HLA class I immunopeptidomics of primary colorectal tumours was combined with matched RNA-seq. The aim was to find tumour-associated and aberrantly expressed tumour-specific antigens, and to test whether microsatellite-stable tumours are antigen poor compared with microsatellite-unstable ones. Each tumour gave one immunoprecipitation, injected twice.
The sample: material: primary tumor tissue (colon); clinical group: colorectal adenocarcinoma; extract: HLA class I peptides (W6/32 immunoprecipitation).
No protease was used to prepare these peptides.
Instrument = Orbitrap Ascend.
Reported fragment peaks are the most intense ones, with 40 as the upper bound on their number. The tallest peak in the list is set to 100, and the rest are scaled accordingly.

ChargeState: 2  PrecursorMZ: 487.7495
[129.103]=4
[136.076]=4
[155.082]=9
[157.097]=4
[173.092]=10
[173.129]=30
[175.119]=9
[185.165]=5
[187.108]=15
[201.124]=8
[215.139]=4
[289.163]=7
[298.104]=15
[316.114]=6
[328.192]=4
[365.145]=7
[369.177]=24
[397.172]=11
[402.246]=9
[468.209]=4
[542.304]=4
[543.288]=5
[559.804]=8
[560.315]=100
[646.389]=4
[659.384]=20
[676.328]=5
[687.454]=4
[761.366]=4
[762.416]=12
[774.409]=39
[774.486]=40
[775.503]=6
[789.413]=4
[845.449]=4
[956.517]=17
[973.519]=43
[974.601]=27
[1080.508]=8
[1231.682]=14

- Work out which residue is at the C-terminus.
  R = arginine.

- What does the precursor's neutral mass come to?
  It comes to 973.484 Da, via (m/z − 1.00728) × 2.

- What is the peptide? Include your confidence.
  EADVASLNR
Reliability: 0.99
Also possible: none

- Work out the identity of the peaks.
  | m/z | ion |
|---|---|
| 175.119 | y1 |
| 289.163 | y2 |
| 402.246 | y3 |
| 560.315 | y5 |
| 659.384 | y6 |
| 774.409 | y7 |
| 845.449 | y8 |
| 316.114 | b3 |
| 542.304 | y5-H2O |
| 543.288 | y5-NH3 |
| 298.104 | b3-H2O |
| 397.172 | b4-H2O |
| 468.209 | b5-H2O |
| 173.092 | a2 |
| 173.129 | int SL-CO |
| 201.124 | int SL |

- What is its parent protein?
  Tropomyosin beta chain (TPM2, P07951), residues 82 to 90; the same sequence is also encoded elsewhere (other genes: 1).

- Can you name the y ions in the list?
  y1, y2, y3, y5, y6, y7 and y8.